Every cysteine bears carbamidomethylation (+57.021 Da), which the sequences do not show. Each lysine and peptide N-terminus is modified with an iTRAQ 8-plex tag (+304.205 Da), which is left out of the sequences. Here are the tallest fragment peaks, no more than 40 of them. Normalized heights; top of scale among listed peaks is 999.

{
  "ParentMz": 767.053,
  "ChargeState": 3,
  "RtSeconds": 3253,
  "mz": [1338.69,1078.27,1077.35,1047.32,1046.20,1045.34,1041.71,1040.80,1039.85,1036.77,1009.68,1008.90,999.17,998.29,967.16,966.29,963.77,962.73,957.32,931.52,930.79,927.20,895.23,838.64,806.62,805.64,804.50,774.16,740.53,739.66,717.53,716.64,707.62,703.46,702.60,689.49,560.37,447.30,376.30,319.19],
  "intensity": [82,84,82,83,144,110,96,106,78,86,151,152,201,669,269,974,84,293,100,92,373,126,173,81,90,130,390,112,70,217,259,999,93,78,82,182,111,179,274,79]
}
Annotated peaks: b1 = 376.30 | b2 = 447.30 | b3 = 560.37 | b4 = 689.49 | b5 = 804.50 | b5 M+1 = 805.64 | y16^2+ = 927.20 | y17^2+ = 962.73 | b11 = 1338.69
Best candidate: AALEDSSGSSELQEIM[Oxidation]RR (90%)
Modifications: oxidation on M16
Chemical formula: C86[13C]7H159N28[15N]O36S
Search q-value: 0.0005
Residues whose order the peaks leave open: S6-E11, L12-R18

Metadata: Species sampled: Rattus rattus. The sample: material: INS-1E insulinoma cells; strain: INS-1E. Peptides were produced with trypsin as the protease. Instrument used: LTQ Orbitrap Velos. Fragmentation used: CID. Expect fragment mass errors of up to 0.5 m/z.